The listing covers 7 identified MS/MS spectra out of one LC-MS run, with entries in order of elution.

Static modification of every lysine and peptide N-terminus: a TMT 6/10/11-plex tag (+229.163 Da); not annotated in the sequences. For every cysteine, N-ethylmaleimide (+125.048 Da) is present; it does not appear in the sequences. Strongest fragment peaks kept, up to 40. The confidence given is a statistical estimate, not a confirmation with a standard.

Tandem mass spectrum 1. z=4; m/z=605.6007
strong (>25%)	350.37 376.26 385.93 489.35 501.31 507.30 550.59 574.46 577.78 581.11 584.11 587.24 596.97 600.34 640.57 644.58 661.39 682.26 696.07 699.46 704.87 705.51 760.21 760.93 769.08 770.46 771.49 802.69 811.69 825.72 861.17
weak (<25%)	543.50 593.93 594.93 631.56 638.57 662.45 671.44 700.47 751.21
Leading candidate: VTAVVALQEGHSLSHGDLK
Estimated confidence: 99%
Peaks accounted for:
- 376.26: y1
- 489.35: y2
- 501.31: b3
- 543.50: y8^2+
- 550.59: y13^3+
- 600.34: b4
- 631.56: y10-H2O^2+
- 640.57: y10^2+ or y16^3+
- 661.39: y4
- 662.45: y4 isotope
- 671.44: a5
- 682.26: b18^3+
- 699.46: b5
- 700.47: b5 isotope
- 704.87: y11^2+
- 769.08: y12^2+
- 770.46: b6
- 771.49: b6 isotope
- 811.69: b14^2+
- 825.72: y13^2+
- 861.17: y14^2+

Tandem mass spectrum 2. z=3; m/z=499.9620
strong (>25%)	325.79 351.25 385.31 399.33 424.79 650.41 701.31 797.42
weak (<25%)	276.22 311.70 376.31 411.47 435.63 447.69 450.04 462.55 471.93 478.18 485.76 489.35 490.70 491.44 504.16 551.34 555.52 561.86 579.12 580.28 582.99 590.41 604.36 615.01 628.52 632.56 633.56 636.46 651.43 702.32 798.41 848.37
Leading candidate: HIAVFPCK
Estimated confidence: 99%
Peaks accounted for:
- 276.22: b3^2+
- 325.79: b4^2+
- 351.25: y3^2+
- 376.31: y1
- 399.33: b5^2+
- 424.79: y4^2+
- 447.69: b6^2+
- 551.34: b3
- 561.86: b7^2+
- 604.36: y2
- 650.41: b4
- 651.43: b4 isotope
- 701.31: y3
- 702.32: y3 isotope
- 797.42: b5
- 798.41: b5 isotope
- 848.37: y4

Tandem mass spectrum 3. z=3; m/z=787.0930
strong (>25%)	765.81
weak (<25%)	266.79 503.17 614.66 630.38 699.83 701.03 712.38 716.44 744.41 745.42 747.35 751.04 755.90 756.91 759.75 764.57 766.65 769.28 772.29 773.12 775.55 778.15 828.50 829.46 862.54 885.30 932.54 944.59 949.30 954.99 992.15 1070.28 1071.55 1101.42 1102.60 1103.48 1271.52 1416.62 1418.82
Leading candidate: TTGM[+15.9949]GAIYGMAQATIDRK
Estimated confidence: 90%
Peaks accounted for:
- 614.66: b10^2+
- 764.57: b6
- 932.54: y6

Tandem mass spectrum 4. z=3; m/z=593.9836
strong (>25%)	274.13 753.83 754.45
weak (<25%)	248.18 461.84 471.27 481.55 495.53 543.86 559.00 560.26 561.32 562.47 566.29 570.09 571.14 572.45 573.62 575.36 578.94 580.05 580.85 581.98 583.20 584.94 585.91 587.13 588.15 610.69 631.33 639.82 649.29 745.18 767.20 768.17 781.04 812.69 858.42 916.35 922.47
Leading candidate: LSCSLPGHELDVR
Estimated confidence: 99%
Peaks accounted for:
- 274.13: y2
- 461.84: y8^2+
- 575.36: b8^2+
- 631.33: y5
- 639.82: b9^2+
- 745.18: b4 or b11-H2O^2+
- 753.83: b11^2+
- 858.42: b5
- 922.47: y8

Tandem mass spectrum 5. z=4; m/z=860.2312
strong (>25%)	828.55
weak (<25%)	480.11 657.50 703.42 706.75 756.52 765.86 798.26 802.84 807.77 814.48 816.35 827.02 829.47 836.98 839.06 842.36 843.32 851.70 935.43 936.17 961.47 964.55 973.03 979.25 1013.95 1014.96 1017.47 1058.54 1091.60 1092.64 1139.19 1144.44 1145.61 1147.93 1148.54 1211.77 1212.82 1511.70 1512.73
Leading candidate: VAVSAMAVGEPGLASKPASPAAGPTQEEK
Estimated confidence: 90%
Peaks accounted for:
- 657.50: b5
- 756.52: y13^2+
- 765.86: y19^3+
- 842.36: b7-NH3
- 843.32: b7-NH3 isotope
- 964.55: b16^2+
- 1017.47: y7
- 1091.60: b19^2+
- 1144.44: b10
- 1145.61: b10 isotope
- 1147.93: y19^2+
- 1511.70: y13

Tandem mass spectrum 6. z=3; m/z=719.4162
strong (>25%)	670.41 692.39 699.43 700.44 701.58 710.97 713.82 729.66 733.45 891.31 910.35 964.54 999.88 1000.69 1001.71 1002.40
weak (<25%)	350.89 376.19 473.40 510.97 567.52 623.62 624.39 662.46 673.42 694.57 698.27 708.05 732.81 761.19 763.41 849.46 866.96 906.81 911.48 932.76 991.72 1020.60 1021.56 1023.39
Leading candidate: DMTDAFILSAEKK
Estimated confidence: 99%
Peaks accounted for:
- 376.19: y1
- 510.97: y5^2+
- 567.52: y6^2+
- 624.39: y7^2+
- 692.39: b4
- 732.81: y9^2+
- 733.45: y2
- 763.41: b5
- 891.31: b12^2+
- 906.81: y12^2+
- 910.35: b6
- 911.48: b6 isotope
- 1020.60: y5
- 1021.56: y5 isotope
- 1023.39: b7

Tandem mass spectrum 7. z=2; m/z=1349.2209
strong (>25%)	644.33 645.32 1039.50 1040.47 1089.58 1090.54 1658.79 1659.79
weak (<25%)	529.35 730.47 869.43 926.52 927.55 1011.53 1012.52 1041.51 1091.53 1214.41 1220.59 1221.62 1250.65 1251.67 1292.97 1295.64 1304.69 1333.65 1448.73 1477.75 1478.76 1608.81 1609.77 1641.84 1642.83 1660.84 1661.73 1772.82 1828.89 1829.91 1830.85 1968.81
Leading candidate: IGEDPQGIPNNLMPYVSQVAIGR
Estimated confidence: 90%
Peaks accounted for:
- 529.35: b3
- 644.33: b4
- 645.32: b4 isotope
- 730.47: y7
- 869.43: b6
- 926.52: b7
- 927.55: b7 isotope
- 1011.53: a8
- 1039.50: b8
- 1040.47: b8 isotope
- 1089.58: y10
- 1220.59: y11
- 1250.65: b10
- 1251.67: b10 isotope
- 1333.65: y12
- 1477.75: b12
- 1478.76: b12 isotope
- 1608.81: b13
- 1641.84: y15-NH3
- 1642.83: y15-NH3 isotope
- 1658.79: y15
- 1828.89: y17

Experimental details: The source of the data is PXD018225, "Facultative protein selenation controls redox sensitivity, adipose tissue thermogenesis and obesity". Material from Mus musculus was analysed. Digestion was done with trypsin. Fragmentation was carried out by CID, with LTQ Orbitrap Velos as the instrument. Expect fragment mass errors of up to 0.5 m/z.